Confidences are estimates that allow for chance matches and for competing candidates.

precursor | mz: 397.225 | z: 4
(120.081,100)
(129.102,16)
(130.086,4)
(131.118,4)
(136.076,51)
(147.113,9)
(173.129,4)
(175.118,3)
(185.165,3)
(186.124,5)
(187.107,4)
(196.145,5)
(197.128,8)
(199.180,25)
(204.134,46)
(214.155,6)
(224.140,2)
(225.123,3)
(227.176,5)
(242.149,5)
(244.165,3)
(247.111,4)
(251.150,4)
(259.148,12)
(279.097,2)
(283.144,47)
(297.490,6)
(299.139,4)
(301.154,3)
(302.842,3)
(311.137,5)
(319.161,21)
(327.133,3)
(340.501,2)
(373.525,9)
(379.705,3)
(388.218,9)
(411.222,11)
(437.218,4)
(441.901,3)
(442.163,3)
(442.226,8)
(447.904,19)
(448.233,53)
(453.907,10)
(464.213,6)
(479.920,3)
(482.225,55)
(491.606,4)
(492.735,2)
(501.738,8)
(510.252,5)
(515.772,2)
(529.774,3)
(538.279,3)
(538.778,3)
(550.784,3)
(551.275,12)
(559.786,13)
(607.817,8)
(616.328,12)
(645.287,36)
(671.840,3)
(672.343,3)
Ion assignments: y1 175.118; y7²⁺ 388.218; y7³⁺ 259.148; y8³⁺ 297.490; y9²⁺ 510.252; y9³⁺ 340.501; y10²⁺ 559.786; y10³⁺ 373.525; y11²⁺ 616.328; y11³⁺ 411.222; y12³⁺ 453.907; y13³⁺ 491.606; b2 227.176; y7-NH3²⁺ 379.705; y8-NH3²⁺ 437.218; y9-NH3²⁺ 501.738; y10-H2O²⁺ 550.784; y10-NH3²⁺ 551.275; y11-NH3²⁺ 607.817; y12-NH3²⁺ 671.840; a2 199.180; y12-NH3²⁺ isotope 672.343
Potential peptides: {"LLQLVEDRGSGRSR": 0.99}
PTMs: none | Theoretical neutral mass: 1584.8696 Da | Bond coverage: 8 of 13 | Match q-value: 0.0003 | Protein match: Probable ATP-dependent RNA helicase DDX5 (Ddx5, Q61656) | Position in protein: 471-484 | Neutral mass: 1584.871 Da

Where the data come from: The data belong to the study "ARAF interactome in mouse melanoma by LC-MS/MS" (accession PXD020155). Species sampled: Mus musculus. Recorded for this sample: strain: NRAS-mutated mouse melanoma cells; material: cultured melanoma cells; medium: HAM F-12 with 10% fetal bovine serum; extract: anti-ARAF immunoprecipitation, on-bead tryptic digest. Digested with trypsin. Measured on Q Exactive HF-X (HCD).